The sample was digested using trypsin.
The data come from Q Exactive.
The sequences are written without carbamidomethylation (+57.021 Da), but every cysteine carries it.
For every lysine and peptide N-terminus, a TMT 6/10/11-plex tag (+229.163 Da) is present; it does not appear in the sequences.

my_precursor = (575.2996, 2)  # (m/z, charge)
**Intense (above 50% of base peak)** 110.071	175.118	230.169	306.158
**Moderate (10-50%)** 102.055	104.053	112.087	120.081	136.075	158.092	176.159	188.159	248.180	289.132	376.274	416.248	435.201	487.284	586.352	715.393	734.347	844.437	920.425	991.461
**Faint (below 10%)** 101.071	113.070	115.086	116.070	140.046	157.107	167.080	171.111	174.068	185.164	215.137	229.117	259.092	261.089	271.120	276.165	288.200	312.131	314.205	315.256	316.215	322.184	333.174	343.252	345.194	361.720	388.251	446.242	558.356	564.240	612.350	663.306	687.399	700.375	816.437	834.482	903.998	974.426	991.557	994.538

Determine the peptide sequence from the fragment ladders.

Precursor (2+) at m/z 575.2996: neutral mass 1148.585 Da.

From a start of water plus a proton (19.018), the y ions read from the C-terminal end:
y1 175.118: +156.100 = R
y2 306.158: +131.040 = M
y3 435.201: +129.043 = E
y4 564.240: +129.039 = E
y5 663.306: +99.066 = V
y6 734.347: +71.041 = A
Gap between the last y ion and the whole peptide (MH+): 415.24 = W with the terminal +229.16

The b-ion series, read from the N-terminus, with a start of 1.007 (one proton):
b1 416.248: +415.241 = W with the terminal +229.16
b2 487.284: +71.036 = A
b3 586.352: +99.068 = V
b4 715.393: +129.041 = E
b5 844.437: +129.044 = E
From the last b ion up to MH+ less water: 287.14 = a gap (could be M + R, or T + W, in either order)

The matched peptide is WAVEEMR, calculated mass 1148.585 Da.

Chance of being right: 99%
Interpreted peaks: imm(E) = 102.055; imm(M) = 104.053; imm(R-17) = 112.087; y1-18 = 157.107; y1-17 = 158.092; int(AV) = 171.111; y1 = 175.118; int(VE) = 229.117; tag ion = 230.169; int(EE) = 259.092; int(EM) = 261.089; y2-17 = 289.132; y2 = 306.158; a1 = 388.251; b1 = 416.248; y3 = 435.201; b2 = 487.284; a3 = 558.356; y4 = 564.240; b3 = 586.352; y5 = 663.306; a4 = 687.399; b4 = 715.393; y6 = 734.347; a5 = 816.437; b5 = 844.437